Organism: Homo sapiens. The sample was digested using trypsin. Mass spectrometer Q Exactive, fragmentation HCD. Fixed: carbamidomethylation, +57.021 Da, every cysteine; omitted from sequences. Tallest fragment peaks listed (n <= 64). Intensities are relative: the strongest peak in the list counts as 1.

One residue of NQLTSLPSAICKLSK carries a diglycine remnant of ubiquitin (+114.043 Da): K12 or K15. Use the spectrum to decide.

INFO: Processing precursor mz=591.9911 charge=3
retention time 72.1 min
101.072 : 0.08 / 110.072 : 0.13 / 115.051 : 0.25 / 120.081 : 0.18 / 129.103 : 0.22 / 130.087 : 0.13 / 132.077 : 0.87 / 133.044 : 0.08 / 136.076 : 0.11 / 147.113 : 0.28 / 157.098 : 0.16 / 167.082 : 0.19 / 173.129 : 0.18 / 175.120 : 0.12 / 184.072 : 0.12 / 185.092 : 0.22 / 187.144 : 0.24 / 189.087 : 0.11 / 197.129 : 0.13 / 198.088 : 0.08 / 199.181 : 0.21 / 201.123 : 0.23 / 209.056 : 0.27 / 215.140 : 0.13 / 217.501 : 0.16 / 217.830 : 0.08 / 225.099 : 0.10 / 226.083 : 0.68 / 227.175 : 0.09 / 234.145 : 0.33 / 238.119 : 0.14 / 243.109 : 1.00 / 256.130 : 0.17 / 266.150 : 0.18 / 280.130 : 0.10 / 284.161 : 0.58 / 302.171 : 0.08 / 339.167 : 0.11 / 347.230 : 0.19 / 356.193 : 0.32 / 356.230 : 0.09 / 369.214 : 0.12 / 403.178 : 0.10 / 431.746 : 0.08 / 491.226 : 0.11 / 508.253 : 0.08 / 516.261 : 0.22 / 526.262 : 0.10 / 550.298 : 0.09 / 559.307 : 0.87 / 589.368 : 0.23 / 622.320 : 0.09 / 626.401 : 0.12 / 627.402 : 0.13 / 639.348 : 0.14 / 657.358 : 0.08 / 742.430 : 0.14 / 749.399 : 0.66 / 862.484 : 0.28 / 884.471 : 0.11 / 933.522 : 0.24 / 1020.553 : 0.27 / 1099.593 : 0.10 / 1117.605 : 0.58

The site is K12, that is, NQLTSLPSAICK[GG]LSK. For y1 at 147.113, y2 at 234.145 and y3 at 347.230, K12 gives a match and placement on K15 gives none.

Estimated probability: 0.99
Annotated peaks:
101.072: immonium Q
129.103: y1-H2O
130.087: y1-NH3
133.044: immonium C(cam)
147.113: y1
157.098: int. PS-CO
167.082: int. PS-H2O
173.129: int. SL-CO
185.092: int. PS
187.144: int. LT-CO
189.087: int. TS
197.129: int. LT-H2O
201.123: int. SL
215.140: int. LT
225.099: b2-H2O
226.083: b2-NH3
234.145: y2
238.119: int. PSA-H2O
243.109: b2
256.130: int. PSA
284.161: int. LTS-H2O
302.171: int. LTS
339.167: b3-NH3
347.230: y3
356.193: b3
356.230: int. K[GG]L
369.214: int. LPSA
403.178: int. CK[GG]
431.746: y6 2+
516.261: int. ICK[GG]
526.262: b5-H2O
550.298: y9-H2O 2+
559.307: y9 2+
589.368: y4
639.348: b6-H2O
657.358: b6
749.399: y5
862.484: y6
933.522: y7
1020.553: y8
1099.593: y9-H2O
1117.605: y9